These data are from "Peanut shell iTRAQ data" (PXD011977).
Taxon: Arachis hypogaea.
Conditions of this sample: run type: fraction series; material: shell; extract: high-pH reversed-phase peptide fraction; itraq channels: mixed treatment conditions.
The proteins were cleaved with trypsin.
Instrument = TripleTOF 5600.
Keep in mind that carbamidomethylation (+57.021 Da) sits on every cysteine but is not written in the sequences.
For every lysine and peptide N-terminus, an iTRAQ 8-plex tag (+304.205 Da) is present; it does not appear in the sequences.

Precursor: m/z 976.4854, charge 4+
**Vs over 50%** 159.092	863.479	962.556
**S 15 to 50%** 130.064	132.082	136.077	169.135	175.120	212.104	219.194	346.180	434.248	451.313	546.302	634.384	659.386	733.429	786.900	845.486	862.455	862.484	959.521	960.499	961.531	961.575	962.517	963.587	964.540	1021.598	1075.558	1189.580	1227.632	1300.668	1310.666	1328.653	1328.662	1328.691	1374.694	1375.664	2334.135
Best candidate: YRPSSAFNTPFWTTNSGNPVWNNN(+0.98)SVLTVGNR
Confidence in the match: 30%
Runners-up: YRPSSAFNTPFWTTNSGNPVWNN(+0.98)NSVLTVGNR [30%]; YRPSSAFNTPFWTTNSGNPVWNNNSVLTVGNR selected as M+1 [10%]; YRPSSAFNTPFWTTNSGNPVWN(+0.98)NNSVLTVGNR [5%]
Neutral mass: 3901.912 Da
Identified fragments, taking the likeliest candidate: 159.092 imm. W | 1227.632 b8 | 845.486 y8 | 659.386 y6 | 346.180 y3 | 960.499 y9 | 1328.691 b9 | 546.302 y5 | 786.900 b11++ | 175.120 y1 | 212.104 int. NP | 1374.694 y12 | 1310.666 b9-H2O | 136.077 imm. Y